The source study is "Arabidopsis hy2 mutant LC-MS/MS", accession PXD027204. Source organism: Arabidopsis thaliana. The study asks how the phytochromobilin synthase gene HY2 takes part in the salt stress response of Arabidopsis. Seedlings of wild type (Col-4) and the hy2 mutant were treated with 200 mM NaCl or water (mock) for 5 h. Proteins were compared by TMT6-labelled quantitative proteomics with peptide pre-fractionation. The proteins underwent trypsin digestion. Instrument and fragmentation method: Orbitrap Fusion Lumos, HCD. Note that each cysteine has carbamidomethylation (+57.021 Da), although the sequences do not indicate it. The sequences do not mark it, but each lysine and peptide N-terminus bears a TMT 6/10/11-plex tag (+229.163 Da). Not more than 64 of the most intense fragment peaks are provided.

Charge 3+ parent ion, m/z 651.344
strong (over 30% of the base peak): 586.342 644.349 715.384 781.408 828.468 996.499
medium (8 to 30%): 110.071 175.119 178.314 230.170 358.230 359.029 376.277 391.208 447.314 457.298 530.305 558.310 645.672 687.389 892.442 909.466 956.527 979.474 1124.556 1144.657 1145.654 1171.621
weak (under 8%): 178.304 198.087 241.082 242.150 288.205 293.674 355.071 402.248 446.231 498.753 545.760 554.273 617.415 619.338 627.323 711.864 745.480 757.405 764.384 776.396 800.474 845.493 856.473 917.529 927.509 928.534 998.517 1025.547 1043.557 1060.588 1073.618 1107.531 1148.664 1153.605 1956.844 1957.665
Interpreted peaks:
mz,ion
175.119,y1 +R
288.205,y2 +L
402.248,y3 +N
530.305,y4 +Q
644.349,y5 +N
781.408,y6 +H
391.208,y6 2+
909.466,y7 +Q
996.499,y8 +S
498.753,y8 2+
1124.556,y9 +Q
358.230,b1 +Q
457.298,b2 +V
586.342,b3 +E
715.384,b4 +E
828.468,b5 +L
956.527,b6 +Q
1043.557,b7 +S
1171.621,b8 +Q
711.864,b10 2+ +HN
627.323,y5-NH3
764.384,y6-NH3
892.442,y7-NH3
979.474,y8-NH3
1107.531,y9-NH3
554.273,y9-NH3 2+
1025.547,b7-H2O
1153.605,b8-H2O
687.389,a4
800.474,a5
928.534,a6
645.672,p-NH3 3+
242.150,internal LQ
110.071,Imm-H
230.170,cleaved tag
ID: QVEELQSQHNQNLR
Probability correct: 99%
Mods: only the fixed ones
Chemical formula: C78[13C]4H135N26[15N]O28
Calculated mass: 1951.0074 Da
Bond coverage: 13 of 13
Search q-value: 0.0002
Order not shown by the fragments: none
Looks chimeric with: GVGDQAVAK/2 at m/z 651.90, with y1 376.277, y2 447.314, b4 558.310, y5 745.480, b6 757.405, b7 856.473, y7 917.529, b8 927.509